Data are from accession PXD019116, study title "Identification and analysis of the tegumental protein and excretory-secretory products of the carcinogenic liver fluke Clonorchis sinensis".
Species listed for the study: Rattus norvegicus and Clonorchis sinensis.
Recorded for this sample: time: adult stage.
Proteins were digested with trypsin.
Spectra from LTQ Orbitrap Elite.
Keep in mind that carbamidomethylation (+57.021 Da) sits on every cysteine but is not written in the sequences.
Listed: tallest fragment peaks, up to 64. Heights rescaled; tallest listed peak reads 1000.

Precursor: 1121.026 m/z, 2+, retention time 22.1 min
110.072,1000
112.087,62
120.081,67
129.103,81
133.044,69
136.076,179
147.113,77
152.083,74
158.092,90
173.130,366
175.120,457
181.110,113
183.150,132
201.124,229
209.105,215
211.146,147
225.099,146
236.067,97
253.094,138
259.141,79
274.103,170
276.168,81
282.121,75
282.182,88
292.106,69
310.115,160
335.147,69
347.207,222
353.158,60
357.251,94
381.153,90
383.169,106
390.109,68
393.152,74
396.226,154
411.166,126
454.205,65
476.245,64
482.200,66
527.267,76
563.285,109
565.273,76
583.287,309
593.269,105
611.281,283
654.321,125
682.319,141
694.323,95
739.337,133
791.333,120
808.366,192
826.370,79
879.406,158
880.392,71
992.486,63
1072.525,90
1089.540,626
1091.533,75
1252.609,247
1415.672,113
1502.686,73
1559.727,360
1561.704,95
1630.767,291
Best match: SLTGDHAGSYYPLANMSEATR
Chance of being right: 99%
Formula: C95H145N27O34S
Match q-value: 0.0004
Source protein: Taurocyamine kinase (CSKR_108684, A0A8T1MXP5)
Location: 518-538
Identified fragments: H immonium (110.072) | y10 (1089.540) | y1 (175.120) | a2 (173.130) | y14 (1559.727) | a6 (583.287) | y15 (1630.767) | b6 (611.281) | y11 (1252.609) | b2 (201.124) | y3 (347.207) | HA internal (209.105) | y7 (808.366) | Y immonium (136.076) | TGD internal (274.103) | GDH internal (310.115) | y8 (879.406) | PLAN internal (396.226) | PL internal (211.146) | DH-CO internal (225.099) | b7 (682.319) | DH internal (253.094) | b8 (739.337) | PL-CO internal (183.150) | TGDH internal (411.166) | a7 (654.321) | y7-NH3 (791.333) | y12 (1415.672) | HA-CO internal (181.110) | y5 (563.285) | b6-H2O (593.269) | y6 (694.323) | GDHA internal (381.153) | y10-NH3 (1072.525) | y1-NH3 (158.092) | PLA internal (282.182) | y2 (276.168) | y2-NH3 (259.141) | b9 (826.370) | PLANM internal (527.267) | y13 (1502.686) | y4 (476.245) | y9 (992.486) | R-NH3 immonium (112.087) | HAGS internal (353.158)